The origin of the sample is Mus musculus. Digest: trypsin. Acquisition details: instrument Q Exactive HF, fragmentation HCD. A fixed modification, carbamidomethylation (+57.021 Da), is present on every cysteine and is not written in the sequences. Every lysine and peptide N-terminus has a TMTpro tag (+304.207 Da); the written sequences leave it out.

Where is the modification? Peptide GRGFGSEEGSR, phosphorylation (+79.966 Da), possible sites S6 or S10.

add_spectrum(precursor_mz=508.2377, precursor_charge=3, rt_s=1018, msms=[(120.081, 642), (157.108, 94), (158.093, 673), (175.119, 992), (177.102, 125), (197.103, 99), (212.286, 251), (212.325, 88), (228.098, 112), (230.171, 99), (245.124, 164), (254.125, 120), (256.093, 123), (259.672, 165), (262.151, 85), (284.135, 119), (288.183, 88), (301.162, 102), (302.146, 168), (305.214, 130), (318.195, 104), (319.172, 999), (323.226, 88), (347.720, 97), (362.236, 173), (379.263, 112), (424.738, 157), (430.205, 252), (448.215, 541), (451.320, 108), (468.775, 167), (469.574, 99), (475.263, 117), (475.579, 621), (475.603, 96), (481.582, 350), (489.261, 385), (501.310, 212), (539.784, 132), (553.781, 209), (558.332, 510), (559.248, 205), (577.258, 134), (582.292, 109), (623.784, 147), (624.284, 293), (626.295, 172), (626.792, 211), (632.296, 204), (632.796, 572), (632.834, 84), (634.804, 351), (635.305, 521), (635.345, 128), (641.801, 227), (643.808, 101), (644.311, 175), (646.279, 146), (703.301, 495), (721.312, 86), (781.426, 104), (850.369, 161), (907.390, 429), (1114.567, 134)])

y3 at 319.172, y4 at 448.215 and y5 at 577.258 can be matched with the modification on S6, but not with it on S10. The site is S6, and the peptide is written GRGFGS[+79.9663]EEGSR.

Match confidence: almost certain
Peak identities: y3 319.17; y1 175.12; y1-NH3 158.09; F immonium 120.08; prec-H3PO4+++ 475.58; y4 448.22; b3-NH3 558.33; y7-H3PO4 703.30; y9-H3PO4 907.39; b7-H3PO4++ 489.26; y4-H2O 430.21; b2-NH3 501.31; b8-H3PO4++ 553.78; y5-H2O 559.25; b1 362.24; y3-NH3 302.15; b2++ 259.67; y2-NH3 245.12; y8-H3PO4 850.37; b6-H3PO4++ 424.74; y6-H3PO4 646.28; y5 577.26; cleaved tag 305.21; b9-H3PO4++ 582.29; y3-H2O 301.16; y1-H2O 157.11; b3++ 288.18; y2 262.15